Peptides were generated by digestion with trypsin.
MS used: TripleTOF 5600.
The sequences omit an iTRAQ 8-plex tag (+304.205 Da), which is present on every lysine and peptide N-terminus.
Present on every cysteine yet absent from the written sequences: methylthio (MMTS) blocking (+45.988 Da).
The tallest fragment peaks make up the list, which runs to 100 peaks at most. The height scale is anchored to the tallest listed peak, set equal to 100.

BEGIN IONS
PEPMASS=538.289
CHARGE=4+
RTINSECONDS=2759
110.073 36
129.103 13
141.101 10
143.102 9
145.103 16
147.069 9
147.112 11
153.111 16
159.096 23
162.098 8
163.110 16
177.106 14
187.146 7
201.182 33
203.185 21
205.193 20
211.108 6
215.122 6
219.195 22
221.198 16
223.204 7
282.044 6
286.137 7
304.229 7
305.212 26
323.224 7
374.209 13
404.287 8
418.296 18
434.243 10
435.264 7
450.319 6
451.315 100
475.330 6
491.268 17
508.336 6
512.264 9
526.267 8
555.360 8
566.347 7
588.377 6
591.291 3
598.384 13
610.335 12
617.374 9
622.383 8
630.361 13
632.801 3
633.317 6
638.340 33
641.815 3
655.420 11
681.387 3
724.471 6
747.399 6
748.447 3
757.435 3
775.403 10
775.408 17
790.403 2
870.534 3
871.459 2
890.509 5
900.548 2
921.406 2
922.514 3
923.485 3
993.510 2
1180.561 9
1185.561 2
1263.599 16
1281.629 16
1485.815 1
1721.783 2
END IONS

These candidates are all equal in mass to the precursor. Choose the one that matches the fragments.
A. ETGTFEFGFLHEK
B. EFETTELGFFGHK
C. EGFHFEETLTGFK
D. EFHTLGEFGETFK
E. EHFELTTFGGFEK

EGFHFEETLTGFK, candidate C.

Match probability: 99%
Annotation: 451.315 y1+ | 110.073 Imm-H | 638.340 b3+ | 305.212 intact tag | 491.268 b2+ | 1263.599 b8-H2O+ | 1281.629 b8+ | 598.384 y2+ | 655.420 y3+ | 775.403 b4+ | 1180.561 b7+ | 526.267 b6++